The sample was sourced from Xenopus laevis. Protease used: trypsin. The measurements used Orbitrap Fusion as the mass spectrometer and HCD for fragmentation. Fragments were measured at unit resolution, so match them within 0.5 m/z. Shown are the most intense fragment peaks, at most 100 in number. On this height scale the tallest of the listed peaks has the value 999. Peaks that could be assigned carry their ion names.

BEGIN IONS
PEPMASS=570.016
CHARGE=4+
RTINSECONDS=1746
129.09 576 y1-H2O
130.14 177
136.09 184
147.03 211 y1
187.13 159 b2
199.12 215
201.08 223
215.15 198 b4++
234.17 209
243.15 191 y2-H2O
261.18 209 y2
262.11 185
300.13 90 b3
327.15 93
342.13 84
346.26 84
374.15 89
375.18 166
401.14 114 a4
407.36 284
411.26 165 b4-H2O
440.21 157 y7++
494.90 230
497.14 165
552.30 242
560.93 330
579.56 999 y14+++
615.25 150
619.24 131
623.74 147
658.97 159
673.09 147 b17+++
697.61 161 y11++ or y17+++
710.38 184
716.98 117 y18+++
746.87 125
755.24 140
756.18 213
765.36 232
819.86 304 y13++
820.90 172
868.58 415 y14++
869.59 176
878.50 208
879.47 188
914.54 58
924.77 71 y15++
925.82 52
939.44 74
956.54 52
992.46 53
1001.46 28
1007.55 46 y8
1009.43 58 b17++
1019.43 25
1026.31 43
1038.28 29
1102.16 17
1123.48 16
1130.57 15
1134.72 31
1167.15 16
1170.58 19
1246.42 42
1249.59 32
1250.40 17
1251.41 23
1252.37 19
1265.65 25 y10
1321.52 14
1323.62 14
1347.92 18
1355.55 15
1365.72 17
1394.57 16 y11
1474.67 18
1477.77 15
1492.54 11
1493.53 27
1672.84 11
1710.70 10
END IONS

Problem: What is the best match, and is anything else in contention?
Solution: EGLELPEDEEEKKTMEENK, probability 0.99

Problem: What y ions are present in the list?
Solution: y1, y2, y7, y8, y10, y11, y13, y14, y15 and y18.